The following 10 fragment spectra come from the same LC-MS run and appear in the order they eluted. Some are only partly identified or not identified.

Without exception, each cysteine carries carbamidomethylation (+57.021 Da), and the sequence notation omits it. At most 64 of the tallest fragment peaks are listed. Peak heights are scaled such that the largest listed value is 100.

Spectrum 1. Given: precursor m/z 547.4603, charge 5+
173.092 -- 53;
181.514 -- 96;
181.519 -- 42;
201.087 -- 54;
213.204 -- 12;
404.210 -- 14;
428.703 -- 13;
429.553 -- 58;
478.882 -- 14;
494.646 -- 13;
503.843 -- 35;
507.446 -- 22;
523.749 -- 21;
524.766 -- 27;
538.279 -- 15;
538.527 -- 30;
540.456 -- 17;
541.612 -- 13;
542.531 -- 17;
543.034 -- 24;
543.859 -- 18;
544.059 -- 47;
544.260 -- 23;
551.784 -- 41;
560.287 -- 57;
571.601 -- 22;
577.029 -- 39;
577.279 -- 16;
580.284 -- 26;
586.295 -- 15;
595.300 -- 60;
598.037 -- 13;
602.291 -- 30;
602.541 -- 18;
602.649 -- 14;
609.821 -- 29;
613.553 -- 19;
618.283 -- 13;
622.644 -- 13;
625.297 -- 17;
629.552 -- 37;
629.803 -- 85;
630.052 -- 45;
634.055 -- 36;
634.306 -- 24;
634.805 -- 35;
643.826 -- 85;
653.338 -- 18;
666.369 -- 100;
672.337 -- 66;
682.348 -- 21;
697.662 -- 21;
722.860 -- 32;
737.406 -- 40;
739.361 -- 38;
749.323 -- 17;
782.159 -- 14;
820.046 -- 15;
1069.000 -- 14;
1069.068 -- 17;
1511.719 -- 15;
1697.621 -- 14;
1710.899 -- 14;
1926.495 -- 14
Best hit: AEQTGRPGPQSM[Oxidation]DGSVASSHAPVTHGR
Posterior probability: 90%
Matched peaks: 173.092 a2+, 201.087 b2+, 507.446 y25^5, 524.766 y10++, 543.859 p-H2O^5, 544.059 p-NH3^5, 544.260 p-NH3^5 M+1, 560.287 y11++, 609.821 y12++, 653.338 y13++, 666.369 y6+, 697.662 y21+++, 737.406 y7+, 739.361 y15++, 749.323 b15-H2O++

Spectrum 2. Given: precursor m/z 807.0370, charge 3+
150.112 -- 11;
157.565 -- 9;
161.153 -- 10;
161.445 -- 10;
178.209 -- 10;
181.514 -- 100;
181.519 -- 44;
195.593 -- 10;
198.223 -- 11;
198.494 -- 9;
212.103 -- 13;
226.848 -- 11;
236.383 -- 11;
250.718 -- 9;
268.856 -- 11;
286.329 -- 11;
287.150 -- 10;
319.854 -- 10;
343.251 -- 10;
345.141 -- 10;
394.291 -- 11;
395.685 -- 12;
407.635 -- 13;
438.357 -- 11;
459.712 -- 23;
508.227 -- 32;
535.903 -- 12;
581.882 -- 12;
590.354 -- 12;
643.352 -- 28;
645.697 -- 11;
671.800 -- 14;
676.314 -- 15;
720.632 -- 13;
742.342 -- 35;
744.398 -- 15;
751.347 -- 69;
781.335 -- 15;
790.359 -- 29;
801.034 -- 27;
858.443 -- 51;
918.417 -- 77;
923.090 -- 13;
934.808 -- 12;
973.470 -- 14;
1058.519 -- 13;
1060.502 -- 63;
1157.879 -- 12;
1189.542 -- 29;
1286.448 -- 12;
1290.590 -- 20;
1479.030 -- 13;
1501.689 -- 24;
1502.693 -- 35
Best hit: NQHGAGPQQPNTESDGGTGNSPLR
Posterior probability: 90%
Matched peaks: 212.103 int. PN, 345.141 int. NTE, 395.685 b8++, 459.712 b9++, 508.227 b5+, 643.352 y6+, 742.342 y15-H2O++, 744.398 y7+, 751.347 y15++, 781.335 b15++, 790.359 b8+, 801.034 p-H2O+++, 858.443 y9+, 918.417 b9+, 973.470 y10+, 1060.502 y11+, 1189.542 y12+, 1290.590 y13+, 1501.689 y15+, 1502.693 y15+ M+1

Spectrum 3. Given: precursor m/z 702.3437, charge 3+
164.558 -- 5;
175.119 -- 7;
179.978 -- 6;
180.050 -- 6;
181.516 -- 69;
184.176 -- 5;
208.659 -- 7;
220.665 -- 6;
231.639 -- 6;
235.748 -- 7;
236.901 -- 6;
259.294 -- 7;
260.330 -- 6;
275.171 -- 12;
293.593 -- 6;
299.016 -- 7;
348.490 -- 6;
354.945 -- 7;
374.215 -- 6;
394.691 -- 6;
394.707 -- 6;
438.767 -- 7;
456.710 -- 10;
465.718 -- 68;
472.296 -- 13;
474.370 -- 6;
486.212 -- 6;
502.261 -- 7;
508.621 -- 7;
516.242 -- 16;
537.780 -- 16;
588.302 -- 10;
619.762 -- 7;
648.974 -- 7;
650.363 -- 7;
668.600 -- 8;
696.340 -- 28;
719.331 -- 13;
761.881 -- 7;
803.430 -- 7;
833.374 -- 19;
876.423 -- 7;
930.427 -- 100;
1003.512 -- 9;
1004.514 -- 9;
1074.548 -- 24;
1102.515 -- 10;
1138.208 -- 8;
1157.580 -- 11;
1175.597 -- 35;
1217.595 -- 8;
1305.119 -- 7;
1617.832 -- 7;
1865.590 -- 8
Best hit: KMLVTTEAEATPNSEEAQR
Posterior probability: 99%
Matched peaks: 175.119 y1+, 374.215 y3+, 456.710 y8-H2O++, 465.718 y8++, 472.296 b4+, 502.261 b9++, 516.242 y9++, 537.780 b10++, 588.302 b11++, 696.340 p-H2O+++, 719.331 y6+, 803.430 b7+, 833.374 y7+, 930.427 y8+, 1003.512 b9+, 1004.514 b9+ M+1, 1074.548 b10+, 1102.515 y10+, 1157.580 b11-H2O+, 1175.597 b11+

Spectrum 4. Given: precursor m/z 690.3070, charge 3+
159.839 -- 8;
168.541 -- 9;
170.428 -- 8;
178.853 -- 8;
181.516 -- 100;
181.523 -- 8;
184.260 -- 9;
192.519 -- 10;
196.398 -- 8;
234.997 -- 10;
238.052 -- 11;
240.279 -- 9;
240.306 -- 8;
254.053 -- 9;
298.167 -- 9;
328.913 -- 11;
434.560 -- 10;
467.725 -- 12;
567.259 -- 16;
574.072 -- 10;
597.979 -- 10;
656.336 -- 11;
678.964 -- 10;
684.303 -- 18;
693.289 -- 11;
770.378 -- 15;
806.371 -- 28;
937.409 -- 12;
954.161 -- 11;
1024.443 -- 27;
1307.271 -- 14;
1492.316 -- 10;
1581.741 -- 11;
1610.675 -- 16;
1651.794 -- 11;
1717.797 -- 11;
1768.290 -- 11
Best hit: QERLENM[Oxidation]QSMLEQCEK
Posterior probability: 90%
Matched peaks: 656.336 b5+, 684.303 p-H2O+++, 693.289 y5+, 770.378 b6+, 806.371 y6+, 937.409 y7+, 1024.443 y8+

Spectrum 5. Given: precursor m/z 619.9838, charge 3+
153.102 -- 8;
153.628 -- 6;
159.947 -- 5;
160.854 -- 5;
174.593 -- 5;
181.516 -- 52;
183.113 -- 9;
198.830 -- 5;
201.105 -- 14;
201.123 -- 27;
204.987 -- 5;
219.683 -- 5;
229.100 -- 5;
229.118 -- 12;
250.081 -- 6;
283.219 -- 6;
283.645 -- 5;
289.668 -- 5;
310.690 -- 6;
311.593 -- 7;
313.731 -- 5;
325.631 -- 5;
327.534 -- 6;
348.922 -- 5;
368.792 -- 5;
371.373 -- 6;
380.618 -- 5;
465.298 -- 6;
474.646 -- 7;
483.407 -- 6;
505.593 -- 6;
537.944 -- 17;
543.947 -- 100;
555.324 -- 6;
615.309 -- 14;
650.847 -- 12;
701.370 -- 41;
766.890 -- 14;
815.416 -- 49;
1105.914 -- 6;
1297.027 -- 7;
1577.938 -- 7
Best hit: EVPMTASTGQLKPGAGGEK
Posterior probability: 90%
Matched peaks: 201.123 a2+, 229.118 b2+, 543.947 y17+++, 615.309 y7+, 650.847 y14++, 701.370 y15++, 766.890 y16++, 815.416 y17++

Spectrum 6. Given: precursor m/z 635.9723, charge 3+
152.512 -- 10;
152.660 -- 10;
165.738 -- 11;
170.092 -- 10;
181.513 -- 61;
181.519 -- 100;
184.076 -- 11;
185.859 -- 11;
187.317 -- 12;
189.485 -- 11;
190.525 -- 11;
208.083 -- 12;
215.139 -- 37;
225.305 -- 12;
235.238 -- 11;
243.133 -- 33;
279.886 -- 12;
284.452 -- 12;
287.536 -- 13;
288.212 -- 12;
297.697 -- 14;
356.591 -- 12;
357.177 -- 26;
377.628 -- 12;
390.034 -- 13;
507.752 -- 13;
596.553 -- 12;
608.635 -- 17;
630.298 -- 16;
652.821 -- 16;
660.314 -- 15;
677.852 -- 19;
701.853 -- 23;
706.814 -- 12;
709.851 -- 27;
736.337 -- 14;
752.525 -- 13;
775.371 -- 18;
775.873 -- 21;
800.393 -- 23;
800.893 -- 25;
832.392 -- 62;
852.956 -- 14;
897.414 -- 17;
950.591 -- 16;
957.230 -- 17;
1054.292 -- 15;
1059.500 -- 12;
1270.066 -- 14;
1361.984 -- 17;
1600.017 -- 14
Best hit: LENMVM[Oxidation]LNERDDSPVK
Posterior probability: 75%
Alternative assignments: LENM[Oxidation]VMLNERDDSPVK, probability 15%
The fragments leave the site open.
Matched peaks (first sequence): 215.139 a2+, 243.133 b2+, 357.177 b3+, 630.298 p-NH3+++, 660.314 y6+, 677.852 y12-CH4SO++, 709.851 y12++, 775.371 y13++, 775.873 y13++ M+1, 800.393 y14-CH4SO++, 800.893 y14-CH4SO++ M+1, 832.392 y14++, 1059.500 y9+

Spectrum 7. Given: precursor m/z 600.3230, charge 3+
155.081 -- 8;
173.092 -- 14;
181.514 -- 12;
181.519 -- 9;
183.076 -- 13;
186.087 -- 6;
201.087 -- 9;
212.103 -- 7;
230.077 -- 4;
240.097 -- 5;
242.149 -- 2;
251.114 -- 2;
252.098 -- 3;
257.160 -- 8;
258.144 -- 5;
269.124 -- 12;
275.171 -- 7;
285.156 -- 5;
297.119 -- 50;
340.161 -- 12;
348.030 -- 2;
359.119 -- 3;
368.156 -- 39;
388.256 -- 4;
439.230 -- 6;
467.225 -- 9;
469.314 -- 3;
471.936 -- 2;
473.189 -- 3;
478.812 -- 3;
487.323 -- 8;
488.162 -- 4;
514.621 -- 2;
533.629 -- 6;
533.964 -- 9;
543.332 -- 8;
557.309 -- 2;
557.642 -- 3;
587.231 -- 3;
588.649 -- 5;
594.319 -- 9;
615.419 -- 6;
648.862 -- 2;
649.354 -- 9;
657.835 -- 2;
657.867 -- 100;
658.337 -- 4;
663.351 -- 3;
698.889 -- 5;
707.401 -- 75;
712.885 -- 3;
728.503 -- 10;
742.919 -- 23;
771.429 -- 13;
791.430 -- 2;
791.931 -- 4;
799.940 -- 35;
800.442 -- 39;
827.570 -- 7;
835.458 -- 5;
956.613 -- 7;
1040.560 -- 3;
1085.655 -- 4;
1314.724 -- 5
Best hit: EAGGAVNDEEVIKVIQK
Posterior probability: 99%
Matched peaks: 173.092 a2+, 183.076 b2-H2O+, 186.087 int. AGG, 201.087 b2+, 230.077 int. ND, 240.097 b3-H2O+, 242.149 int. IQ, 257.160 y2-H2O+, 258.144 y2-NH3+, 275.171 y2+, 285.156 int. AVN, 297.119 b4-H2O+, 359.119 int. NDE, 368.156 b5-H2O+, 388.256 y3+, 467.225 b6-H2O+, 469.314 y4-H2O+, 473.189 int. DEEV, 478.812 y8++, 487.323 y4+, 488.162 int. NDEE, 514.621 y14+++, 533.629 y15+++, 533.964 y15+++ M+1, 543.332 y9++, 557.309 y16+++, 557.642 y16+++ M+1, 594.319 p-H2O+++, 615.419 y5+, 648.862 y11-H2O++, 649.354 y11-NH3++, 657.867 y11++, 698.889 y12-NH3++, 707.401 y12++, 728.503 y6+, 742.919 y13++, 771.429 y14++, 791.430 y15-NH3++, 791.931 y15-NH3++ M+1, 799.940 y15++, 800.442 y15++ M+1, 827.570 y7+, 835.458 y16++, 956.613 y8+, 1085.655 y9+, 1314.724 y11+

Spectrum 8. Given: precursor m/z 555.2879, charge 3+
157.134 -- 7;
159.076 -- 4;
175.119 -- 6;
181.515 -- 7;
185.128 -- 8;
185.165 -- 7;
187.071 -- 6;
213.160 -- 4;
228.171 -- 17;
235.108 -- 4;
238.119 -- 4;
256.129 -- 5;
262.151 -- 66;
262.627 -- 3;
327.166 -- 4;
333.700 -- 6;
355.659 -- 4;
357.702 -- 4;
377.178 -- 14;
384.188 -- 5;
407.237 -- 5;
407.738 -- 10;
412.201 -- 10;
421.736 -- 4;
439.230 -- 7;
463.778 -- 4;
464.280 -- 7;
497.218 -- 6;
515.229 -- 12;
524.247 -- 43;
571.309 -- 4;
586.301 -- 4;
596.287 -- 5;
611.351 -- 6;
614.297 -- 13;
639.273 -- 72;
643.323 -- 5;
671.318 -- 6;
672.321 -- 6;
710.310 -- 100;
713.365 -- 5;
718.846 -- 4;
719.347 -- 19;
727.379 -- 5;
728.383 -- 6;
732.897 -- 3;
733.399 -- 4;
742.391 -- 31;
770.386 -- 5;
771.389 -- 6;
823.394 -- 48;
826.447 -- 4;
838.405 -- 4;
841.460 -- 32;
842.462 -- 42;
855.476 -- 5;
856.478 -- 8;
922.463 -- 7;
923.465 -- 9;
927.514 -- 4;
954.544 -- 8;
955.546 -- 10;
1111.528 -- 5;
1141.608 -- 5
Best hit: VKPGTAGMVLADFDSR
Posterior probability: 99%
Matched peaks: 157.134 int. LA-CO, 159.076 int. GT, 175.119 y1+, 185.128 int. LA, 185.165 int. VL-CO, 187.071 int. AD, 213.160 int. VL, 228.171 b2+, 238.119 int. PGT-H2O, 256.129 int. PGT, 262.151 y2+, 262.627 y4++, 327.166 int. PGTA, 355.659 y6++, 377.178 y3+, 384.188 int. PGTAG, 412.201 y7++, 515.229 int. PGTAGM, 524.247 y4+, 611.351 b7+, 639.273 y5+, 710.310 y6+, 718.846 y14++, 742.391 b8+, 823.394 y7+, 841.460 b9+, 922.463 y8+, 954.544 b10+

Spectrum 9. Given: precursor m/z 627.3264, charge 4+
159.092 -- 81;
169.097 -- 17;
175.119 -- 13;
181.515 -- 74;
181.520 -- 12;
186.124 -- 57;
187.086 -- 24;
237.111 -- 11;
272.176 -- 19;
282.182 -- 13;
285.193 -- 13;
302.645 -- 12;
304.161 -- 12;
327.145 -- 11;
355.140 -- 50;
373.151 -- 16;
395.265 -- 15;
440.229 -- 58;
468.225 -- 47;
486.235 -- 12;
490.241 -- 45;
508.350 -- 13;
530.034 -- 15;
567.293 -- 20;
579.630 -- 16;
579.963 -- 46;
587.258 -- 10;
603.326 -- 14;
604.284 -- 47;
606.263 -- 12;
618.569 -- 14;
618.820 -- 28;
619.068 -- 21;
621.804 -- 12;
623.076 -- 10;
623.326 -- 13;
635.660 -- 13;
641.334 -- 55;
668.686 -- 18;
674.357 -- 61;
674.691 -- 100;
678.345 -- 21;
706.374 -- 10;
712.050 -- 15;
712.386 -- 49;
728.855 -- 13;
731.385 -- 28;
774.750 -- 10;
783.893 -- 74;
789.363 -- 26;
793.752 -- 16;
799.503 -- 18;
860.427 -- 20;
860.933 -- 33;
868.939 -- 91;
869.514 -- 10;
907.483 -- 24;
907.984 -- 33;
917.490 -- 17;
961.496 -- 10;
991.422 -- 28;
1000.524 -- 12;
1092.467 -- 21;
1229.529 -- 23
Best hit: EGWIVGKPAILLHTSDGGANWER
Posterior probability: 99%
Matched peaks: 159.092 imm. W, 169.097 int. PA, 175.119 y1+, 186.124 int. GK, 237.111 y3-NH3++, 282.182 int. PAI, 285.193 int. VGK, 302.645 y4++, 304.161 y2+, 355.140 b3-H2O+, 373.151 b3+, 395.265 int. PAIL, 468.225 b4-H2O+, 486.235 b4+, 490.241 y3+, 508.350 int. PAILL, 567.293 b5-H2O+, 579.630 y16+++, 587.258 y4-NH3+, 604.284 y4+, 606.263 y11-H2O++, 623.076 p-NH3++++, 623.326 p-NH3++++ M+1, 641.334 y18+++, 674.357 y19+++, 674.691 y19+++ M+1, 712.050 y20+++, 789.363 y7+, 860.427 y16-NH3++, 860.933 y16-NH3++ M+1, 868.939 y16++, 907.483 b18-H2O++, 907.984 b18-H2O++ M+1, 961.496 y18++, 991.422 y9+, 1000.524 b20-NH3++, 1092.467 y10+, 1229.529 y11+

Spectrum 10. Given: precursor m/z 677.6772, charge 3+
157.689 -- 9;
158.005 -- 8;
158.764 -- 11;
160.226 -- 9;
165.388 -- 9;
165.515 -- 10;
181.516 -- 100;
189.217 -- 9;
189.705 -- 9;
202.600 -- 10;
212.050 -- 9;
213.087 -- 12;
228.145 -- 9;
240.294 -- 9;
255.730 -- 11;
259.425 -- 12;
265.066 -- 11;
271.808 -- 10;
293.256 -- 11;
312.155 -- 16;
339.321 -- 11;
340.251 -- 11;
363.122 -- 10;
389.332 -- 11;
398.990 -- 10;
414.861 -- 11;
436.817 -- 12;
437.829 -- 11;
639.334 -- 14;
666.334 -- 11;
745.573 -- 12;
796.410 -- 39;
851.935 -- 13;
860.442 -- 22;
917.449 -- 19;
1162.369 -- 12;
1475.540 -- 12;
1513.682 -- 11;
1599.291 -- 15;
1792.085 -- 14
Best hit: DPVQFIIDSVHYGVDQAK
Posterior probability: 90%
Matched peaks: 213.087 b2+, 312.155 b3+, 639.334 y17+++, 666.334 y12++, 796.410 y14++, 860.442 y15++, 917.449 y8+

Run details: The sample derives from Chlamydomonas reinhardtii. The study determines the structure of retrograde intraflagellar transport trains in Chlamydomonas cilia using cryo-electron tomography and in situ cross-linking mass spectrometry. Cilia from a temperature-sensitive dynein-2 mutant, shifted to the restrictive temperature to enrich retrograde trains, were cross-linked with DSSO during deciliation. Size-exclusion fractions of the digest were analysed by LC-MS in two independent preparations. Sample details: strain: CC-4422 (dhc1b-3, mt+); genotype: dhc1b-3 temperature-sensitive dynein-2 heavy chain mutant; material: cilia; treatment: 34 °C for 10 hours, in situ DSSO cross-linking; medium: Tris-acetate-phosphate (TAP); extract: DSSO cross-linked peptides, size exclusion chromatography fraction; fraction: SEC C4. Protease: trypsin. Instrument | Orbitrap Eclipse.